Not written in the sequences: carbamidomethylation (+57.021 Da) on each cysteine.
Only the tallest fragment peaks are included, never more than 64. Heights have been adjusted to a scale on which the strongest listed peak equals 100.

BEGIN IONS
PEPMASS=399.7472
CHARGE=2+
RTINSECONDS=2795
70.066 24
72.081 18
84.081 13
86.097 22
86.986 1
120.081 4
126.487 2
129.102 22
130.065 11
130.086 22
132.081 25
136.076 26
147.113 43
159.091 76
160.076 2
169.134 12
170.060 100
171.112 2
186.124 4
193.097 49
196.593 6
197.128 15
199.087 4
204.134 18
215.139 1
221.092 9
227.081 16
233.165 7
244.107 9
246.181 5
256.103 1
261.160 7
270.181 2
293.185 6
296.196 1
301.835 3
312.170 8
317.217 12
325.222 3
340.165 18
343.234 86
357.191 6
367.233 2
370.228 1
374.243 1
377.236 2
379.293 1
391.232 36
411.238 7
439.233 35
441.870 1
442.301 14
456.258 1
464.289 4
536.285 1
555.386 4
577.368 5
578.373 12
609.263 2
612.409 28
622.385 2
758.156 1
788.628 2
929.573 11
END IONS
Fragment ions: 70.066 is imm(P) | 72.081 is imm(V) | 84.081 is imm(K-NH3) | 86.097 is imm(L/I) | 129.102 is y1-H2O+ | 130.086 is y1-NH3+ | 147.113 is y1+ | 159.091 is imm(W) | 169.134 is int VP-CO | 171.112 is int GL | 197.128 is int VP | 244.107 is b2+ | 246.181 is y2+ | 270.181 is int GLV | 296.196 is int VPV | 325.222 is y3-H2O+ | 343.234 is y3+ | 357.191 is b3+ | 367.233 is int GLVP | 391.232 is parent-NH3++ | 442.301 is y4+ | 456.258 is b4+ | 555.386 is y5+ | 612.409 is y6+
Best match: WGLVPVK, 99%
Modified residues: none
Monoisotopic mass: 797.4800 Da
Matched intensity: 52%
Bond coverage: 6 of 6
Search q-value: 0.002
Protein match: NAD(P)-binding domain-containing protein (SMACR_05872, A0A8S8ZKC5)
Position in protein: 336-342
Measured neutral mass: 797.480 Da

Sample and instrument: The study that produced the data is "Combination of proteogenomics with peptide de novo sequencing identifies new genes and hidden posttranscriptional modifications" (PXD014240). The sample comes from Sordaria macrospora. Sample conditions: strain: R19027 (wild type); genotype: wild type; genome: PRJNA391581; material: mycelium; time: 7 days; medium: BMM liquid medium; method: trypsin digestion, pH 8. The digesting enzyme was trypsin.